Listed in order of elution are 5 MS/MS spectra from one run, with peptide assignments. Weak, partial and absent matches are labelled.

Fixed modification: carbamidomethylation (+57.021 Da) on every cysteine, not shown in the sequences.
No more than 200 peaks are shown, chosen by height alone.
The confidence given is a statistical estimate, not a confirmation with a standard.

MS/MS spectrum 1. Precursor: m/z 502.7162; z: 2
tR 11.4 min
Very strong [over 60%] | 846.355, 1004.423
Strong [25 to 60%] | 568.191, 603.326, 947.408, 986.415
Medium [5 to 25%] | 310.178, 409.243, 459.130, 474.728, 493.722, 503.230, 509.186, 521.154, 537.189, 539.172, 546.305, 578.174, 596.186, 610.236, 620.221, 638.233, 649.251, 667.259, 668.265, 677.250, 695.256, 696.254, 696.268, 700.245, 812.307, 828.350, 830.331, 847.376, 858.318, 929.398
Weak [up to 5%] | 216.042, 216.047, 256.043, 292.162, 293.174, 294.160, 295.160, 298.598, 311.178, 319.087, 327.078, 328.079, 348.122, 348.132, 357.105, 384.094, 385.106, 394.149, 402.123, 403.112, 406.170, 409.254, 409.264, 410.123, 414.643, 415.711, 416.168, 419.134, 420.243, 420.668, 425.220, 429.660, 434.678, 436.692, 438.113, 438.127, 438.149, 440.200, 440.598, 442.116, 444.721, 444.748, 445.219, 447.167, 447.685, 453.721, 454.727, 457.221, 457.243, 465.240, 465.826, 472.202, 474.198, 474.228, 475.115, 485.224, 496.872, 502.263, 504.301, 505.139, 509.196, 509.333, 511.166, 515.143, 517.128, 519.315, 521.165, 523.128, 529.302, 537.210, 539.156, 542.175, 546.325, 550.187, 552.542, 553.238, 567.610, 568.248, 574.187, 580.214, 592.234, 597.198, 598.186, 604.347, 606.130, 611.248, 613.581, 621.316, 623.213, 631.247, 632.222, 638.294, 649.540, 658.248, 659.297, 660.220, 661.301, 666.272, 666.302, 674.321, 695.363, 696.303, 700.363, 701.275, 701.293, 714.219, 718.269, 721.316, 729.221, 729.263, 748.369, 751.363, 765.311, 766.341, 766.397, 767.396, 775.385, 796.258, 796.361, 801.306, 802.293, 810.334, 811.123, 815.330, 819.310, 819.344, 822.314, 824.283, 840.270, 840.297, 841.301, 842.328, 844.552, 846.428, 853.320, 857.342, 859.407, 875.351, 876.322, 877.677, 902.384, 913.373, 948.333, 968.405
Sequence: GTY(ph)GHVYK (prob. 0.99)
Fragment annotation: 216.042 is Y(ph) immonium; 298.598 is b5++; 310.178 is y2; 348.132 is b6++; 384.094 is b3-H2O; 409.243 is y3; 429.660 is b7++; 453.721 is precursor-H3PO4++; 457.221 is internal GHVY; 459.130 is b4; 537.189 is internal Y(ph)GHV; 546.305 is y4; 568.191 is a5; 578.174 is b5-H2O; 596.186 is b5; 603.326 is y5; 667.259 is a6; 668.265 is a6 isotope; 677.250 is b6-H2O; 695.256 is b6; 696.254 is b6 isotope; 840.297 is b7-H2O; 846.355 is y6; 858.318 is b7; 929.398 is y7-H2O; 947.408 is y7; 1004.423 is precursor

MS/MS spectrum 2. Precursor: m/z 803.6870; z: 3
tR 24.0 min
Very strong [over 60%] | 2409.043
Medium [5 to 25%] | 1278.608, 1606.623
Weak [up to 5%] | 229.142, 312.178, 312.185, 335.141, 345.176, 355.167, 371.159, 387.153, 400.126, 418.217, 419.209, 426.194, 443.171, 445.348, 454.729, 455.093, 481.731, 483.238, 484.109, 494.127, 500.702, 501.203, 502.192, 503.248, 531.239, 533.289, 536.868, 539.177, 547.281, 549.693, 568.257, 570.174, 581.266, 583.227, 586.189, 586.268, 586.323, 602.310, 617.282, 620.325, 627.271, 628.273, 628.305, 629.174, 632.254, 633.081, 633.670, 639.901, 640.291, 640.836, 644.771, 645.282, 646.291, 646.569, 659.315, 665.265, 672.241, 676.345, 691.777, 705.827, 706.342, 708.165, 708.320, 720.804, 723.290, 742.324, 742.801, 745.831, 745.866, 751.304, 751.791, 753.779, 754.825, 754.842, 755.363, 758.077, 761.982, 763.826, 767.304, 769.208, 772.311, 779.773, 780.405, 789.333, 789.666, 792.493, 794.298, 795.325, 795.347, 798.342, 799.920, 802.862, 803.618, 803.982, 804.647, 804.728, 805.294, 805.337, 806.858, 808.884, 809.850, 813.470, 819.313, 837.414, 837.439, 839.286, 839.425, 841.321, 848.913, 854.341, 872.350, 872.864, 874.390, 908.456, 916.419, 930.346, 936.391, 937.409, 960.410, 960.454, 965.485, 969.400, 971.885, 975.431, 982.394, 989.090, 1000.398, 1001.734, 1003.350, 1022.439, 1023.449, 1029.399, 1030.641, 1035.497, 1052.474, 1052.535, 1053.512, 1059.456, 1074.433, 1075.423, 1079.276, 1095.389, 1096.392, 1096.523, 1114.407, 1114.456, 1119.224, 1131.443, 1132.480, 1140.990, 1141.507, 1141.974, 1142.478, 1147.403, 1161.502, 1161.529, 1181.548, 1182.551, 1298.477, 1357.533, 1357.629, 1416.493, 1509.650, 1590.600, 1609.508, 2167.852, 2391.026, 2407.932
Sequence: KIY(ph)QEEEMPESGAGSEFNRK (prob. 0.90)
Fragment annotation: 419.209 is y7++; 454.729 is y8++; 483.238 is y9++; 500.702 is b7++; 501.203 is b7++ isotope; 676.345 is y5-NH3; 723.290 is y18+++; 742.324 is b5; 742.801 is b12-NH3++; 751.304 is b12++; 780.405 is y6; 837.414 is y7; 854.341 is b6-NH3; 908.456 is y8; 965.485 is y9; 982.394 is b7-H2O; 1000.398 is b7; 1035.497 is y10-NH3; 1114.407 is b8-NH3; 1131.443 is b8; 1132.480 is y19-NH3++; 1140.990 is y19++; 1181.548 is y11; 1278.608 is y12; 1357.533 is b10; 2167.852 is y18; 2409.043 is precursor

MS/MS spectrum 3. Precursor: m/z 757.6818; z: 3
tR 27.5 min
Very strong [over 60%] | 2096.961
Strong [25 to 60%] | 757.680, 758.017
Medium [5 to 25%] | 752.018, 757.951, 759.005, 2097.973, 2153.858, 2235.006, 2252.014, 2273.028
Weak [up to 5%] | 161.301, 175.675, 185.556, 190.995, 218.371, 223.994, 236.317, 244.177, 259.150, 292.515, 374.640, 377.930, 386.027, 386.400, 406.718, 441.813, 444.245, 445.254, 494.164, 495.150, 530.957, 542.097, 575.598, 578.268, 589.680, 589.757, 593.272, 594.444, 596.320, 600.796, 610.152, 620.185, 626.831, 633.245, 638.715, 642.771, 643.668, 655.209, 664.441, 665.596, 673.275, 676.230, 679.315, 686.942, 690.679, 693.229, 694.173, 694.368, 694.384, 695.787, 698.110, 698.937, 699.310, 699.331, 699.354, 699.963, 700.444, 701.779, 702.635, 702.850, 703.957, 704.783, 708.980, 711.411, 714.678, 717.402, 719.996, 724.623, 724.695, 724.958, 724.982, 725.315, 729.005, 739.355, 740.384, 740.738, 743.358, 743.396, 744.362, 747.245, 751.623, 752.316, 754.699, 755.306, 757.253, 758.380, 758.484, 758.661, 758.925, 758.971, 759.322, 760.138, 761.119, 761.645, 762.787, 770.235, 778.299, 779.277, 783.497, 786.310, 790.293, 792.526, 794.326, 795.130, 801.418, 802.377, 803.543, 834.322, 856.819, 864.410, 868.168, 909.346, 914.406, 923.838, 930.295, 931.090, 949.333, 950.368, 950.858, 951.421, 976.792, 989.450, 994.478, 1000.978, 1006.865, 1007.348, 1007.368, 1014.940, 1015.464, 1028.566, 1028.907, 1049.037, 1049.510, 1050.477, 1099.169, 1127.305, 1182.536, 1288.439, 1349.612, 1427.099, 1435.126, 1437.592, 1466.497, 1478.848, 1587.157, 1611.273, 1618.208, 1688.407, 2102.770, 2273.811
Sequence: SSPY(ph)GTLKPEEM(ox)SGPGLAEPK (prob. 0.85)
Fragment annotation: 444.245 is y4; 655.209 is b6-H2O; 679.315 is y13++; 694.384 is y7-NH3; 711.411 is y7; 743.358 is y14++; 752.018 is precursor-NH3+++; 752.316 is b13++; 757.680 is precursor+++; 758.017 is precursor+++ isotope; 786.310 is b7; 914.406 is b8; 2096.961 is y19; 2097.973 is y19 isotope

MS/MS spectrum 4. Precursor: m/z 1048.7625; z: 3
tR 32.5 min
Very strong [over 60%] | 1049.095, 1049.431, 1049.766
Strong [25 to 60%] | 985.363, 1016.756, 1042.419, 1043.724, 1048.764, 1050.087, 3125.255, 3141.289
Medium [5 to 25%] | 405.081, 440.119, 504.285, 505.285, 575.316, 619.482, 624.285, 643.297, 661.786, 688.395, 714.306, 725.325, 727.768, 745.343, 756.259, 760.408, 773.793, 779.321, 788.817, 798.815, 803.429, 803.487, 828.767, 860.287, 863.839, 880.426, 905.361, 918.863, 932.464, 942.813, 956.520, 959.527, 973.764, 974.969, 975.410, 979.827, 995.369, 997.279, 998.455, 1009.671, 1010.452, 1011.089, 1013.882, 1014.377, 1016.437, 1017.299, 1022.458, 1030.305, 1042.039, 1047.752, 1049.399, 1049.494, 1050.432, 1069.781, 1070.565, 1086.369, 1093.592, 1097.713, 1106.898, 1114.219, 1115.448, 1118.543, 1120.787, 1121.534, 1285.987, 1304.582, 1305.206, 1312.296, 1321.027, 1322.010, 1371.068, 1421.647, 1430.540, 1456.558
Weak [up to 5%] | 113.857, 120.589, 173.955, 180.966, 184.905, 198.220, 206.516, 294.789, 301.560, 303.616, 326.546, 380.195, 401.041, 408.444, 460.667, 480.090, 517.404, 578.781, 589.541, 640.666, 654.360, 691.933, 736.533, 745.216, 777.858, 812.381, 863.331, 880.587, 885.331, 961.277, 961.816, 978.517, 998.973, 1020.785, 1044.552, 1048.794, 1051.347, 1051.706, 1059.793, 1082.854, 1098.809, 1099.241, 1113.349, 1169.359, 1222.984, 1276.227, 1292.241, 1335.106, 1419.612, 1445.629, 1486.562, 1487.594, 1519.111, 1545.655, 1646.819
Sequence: KAEENAS(ph)QEEEEAAEDEGGEEDLASELR (prob. 0.90)
Fragment annotation: 504.285 is y4; 575.316 is y5; 643.297 is b6; 688.395 is y6; 714.306 is b13-H3PO4++; 727.768 is b12++; 798.815 is b14++; 803.429 is y7; 863.331 is b15++; 863.839 is b15++ isotope; 932.464 is y8; 985.363 is b17++; 1013.882 is b18++; 1014.377 is b18++ isotope; 1048.764 is precursor+++; 1049.095 is precursor+++ isotope; 1049.431 is precursor+++ 2nd isotope; 1049.766 is precursor+++ 3rd isotope; 1106.898 is b20++; 1118.543 is y10; 1304.582 is y12; 1321.027 is b24++; 1419.612 is y13

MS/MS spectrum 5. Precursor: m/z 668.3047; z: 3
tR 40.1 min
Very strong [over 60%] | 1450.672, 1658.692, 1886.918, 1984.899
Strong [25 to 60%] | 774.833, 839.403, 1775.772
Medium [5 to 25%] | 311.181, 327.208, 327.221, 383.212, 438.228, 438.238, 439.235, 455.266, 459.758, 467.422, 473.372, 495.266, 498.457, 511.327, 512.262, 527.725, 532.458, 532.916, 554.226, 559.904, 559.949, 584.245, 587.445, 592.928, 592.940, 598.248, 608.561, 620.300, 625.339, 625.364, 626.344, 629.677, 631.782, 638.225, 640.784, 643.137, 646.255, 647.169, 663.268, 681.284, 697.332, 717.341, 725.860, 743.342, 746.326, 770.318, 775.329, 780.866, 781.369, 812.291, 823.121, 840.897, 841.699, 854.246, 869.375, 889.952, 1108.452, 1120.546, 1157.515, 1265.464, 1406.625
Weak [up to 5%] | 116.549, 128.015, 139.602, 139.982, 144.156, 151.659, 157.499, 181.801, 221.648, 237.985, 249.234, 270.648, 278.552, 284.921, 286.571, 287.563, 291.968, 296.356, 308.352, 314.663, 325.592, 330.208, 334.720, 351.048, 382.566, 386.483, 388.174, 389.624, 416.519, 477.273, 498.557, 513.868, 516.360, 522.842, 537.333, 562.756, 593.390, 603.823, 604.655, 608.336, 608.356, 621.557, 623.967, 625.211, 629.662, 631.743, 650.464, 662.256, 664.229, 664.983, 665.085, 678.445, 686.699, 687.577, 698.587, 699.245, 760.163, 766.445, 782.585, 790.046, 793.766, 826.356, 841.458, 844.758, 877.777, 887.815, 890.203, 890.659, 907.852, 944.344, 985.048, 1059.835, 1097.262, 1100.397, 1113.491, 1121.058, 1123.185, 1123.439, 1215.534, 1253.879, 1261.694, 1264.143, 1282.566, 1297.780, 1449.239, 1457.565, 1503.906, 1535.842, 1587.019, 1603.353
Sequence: QVVQGLLS(ph)ETY(ph)LEAHR (prob. 0.65); or QVVQGLLSET(ph)Y(ph)LEAHR (prob. 0.20); or QVVQGLLS(ph)ET(ph)YLEAHR (prob. 0.10)
Fragment annotation under the best match: 327.208 is b3; 383.212 is y3; 438.238 is b4-NH3; 455.266 is b4; 495.266 is b5-NH3; 512.262 is y4; 584.245 is y9-H3PO4++; 608.336 is b6-NH3; 625.339 is y5; 625.364 is b6; 640.784 is y10-H3PO4++; 697.332 is y11-H3PO4++; 746.326 is y11++; 774.833 is y12++; 775.329 is y12++ isotope; 839.403 is y14-H3PO4++; 1265.464 is y9; 1450.672 is y12-H3PO4; 1658.692 is y13-H2O; 1775.772 is y14

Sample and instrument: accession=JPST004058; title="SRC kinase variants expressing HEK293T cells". The sample analysed here came from Homo sapiens. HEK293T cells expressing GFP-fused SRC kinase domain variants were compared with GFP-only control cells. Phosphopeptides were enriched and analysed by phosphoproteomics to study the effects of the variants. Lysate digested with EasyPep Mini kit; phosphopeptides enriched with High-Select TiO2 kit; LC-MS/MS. Conditions of this sample: strain: HEK293T; material: cell lysate; extract: TiO2 phosphopeptide enrichment. Enzymatic digestion was performed using trypsin.